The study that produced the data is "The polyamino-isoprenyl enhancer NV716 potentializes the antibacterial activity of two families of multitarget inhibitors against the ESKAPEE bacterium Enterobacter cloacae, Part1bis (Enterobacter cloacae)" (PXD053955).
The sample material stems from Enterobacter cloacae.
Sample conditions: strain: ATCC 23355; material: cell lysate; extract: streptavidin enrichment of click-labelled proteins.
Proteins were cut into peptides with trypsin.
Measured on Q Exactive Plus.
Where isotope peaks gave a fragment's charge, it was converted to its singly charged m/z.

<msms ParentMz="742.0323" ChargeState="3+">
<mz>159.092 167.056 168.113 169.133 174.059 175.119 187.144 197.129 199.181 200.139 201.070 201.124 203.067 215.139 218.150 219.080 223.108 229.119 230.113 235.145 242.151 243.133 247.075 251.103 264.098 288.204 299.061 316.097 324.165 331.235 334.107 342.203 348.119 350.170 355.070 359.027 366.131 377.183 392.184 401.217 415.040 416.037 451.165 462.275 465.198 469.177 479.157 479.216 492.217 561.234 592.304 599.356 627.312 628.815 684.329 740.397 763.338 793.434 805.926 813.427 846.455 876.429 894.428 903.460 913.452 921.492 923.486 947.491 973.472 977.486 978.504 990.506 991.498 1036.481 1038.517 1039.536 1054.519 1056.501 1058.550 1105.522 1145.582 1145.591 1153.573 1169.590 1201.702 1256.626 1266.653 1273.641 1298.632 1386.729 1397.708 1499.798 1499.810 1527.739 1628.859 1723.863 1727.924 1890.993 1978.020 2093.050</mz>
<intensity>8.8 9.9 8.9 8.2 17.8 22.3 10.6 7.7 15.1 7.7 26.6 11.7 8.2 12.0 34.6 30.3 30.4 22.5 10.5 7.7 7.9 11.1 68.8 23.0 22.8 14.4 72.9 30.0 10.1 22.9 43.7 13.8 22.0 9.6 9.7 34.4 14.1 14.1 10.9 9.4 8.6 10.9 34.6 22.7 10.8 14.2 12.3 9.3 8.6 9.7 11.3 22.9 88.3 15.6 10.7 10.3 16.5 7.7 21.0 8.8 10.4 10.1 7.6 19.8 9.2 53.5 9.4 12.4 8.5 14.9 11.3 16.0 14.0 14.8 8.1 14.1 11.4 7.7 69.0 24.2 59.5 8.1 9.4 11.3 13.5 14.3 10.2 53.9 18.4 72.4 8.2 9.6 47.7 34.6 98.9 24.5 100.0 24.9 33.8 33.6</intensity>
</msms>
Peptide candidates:
1) MDSYVELLQSHGASMIMLAK, probability 99%
Modified residues: none
Formula: C96H158N24O30S3
Precursor error: +0.6 ppm
Backbone bonds with an ion: 15 of 19
Taxon: Enterobacter cloacae
Stretches of unproven order: G12-A13, S14-I16, A19-K20
Fragment ions: 218.150 = y2, 331.235 = y3, 462.275 = y4, 793.434 = y7, 921.492 = y9, 1058.550 = y10, 1145.582 = y11, 1273.641 = y12, 1386.729 = y13, 1499.810 = y14, 1628.859 = y15, 1727.924 = y16, 1890.993 = y17, 1978.020 = y18, 2093.050 = y19, 247.075 = b2, 334.107 = b3, 200.139 = y2-H2O, 201.124 = y2-NH3, 846.455 = y8-H2O, 1256.626 = y12-NH3, 628.815 = y12-NH3++, 805.926 = y15-H2O++, 1038.517 = y19-NH3++, 316.097 = b3-H2O, 479.157 = b4-H2O, 219.080 = a2, 203.067 = int. DS, 215.139 = int. EL-CO, 223.108 = int. SY-CO, 229.119 = int. VE, 242.151 = int. LQ, 243.133 = int. EL, 251.103 = int. SY, 342.203 = int. VEL, 348.119 = int. DSY-H2O, 350.170 = int. SYV, 366.131 = int. DSY, 392.184 = int. YVE, 465.198 = int. DSYV, 479.216 = int. SYVE